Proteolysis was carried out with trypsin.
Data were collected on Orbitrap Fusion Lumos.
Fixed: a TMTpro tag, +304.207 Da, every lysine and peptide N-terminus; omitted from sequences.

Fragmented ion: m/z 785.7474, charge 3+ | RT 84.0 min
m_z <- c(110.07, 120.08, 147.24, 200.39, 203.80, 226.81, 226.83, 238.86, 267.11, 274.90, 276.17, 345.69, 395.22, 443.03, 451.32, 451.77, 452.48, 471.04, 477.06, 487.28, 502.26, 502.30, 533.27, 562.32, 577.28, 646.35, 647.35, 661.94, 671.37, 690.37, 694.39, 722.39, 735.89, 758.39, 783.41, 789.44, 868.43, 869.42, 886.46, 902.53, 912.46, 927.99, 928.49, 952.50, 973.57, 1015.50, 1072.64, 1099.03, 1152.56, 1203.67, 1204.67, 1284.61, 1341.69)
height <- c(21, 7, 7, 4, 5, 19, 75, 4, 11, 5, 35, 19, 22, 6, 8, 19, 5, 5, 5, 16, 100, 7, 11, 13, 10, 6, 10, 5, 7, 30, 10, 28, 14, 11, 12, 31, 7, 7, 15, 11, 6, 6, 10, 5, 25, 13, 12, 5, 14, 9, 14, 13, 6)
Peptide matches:
* EQQVIAVMHEVGLDPETR	99%
Modified residues: only the fixed ones
Theoretical neutral mass: 2354.2225 Da
Precursor error: -0.9 ppm
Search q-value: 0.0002
Observed mass: 2354.220 Da
Peak assignments: 110.07 = imm H, 267.11 = int. HE, 276.17 = y2, 502.26 = y4, 562.32 = b2, 690.37 = b3, 789.44 = b4, 886.46 = y8, 902.53 = b5, 952.50 = y17-18^2, 973.57 = b6, 1015.50 = y9, 1072.64 = b7, 1152.56 = y10, 1203.67 = b8, 1204.67 = b8 M+1
Apparently also in the isolation window: MLDM[+15.9949]GFAQDIEHIAGETR (3+), giving 533.27 = y5, 646.35 = y6, 783.41 = y7, 868.43 = b5, 912.46 = y8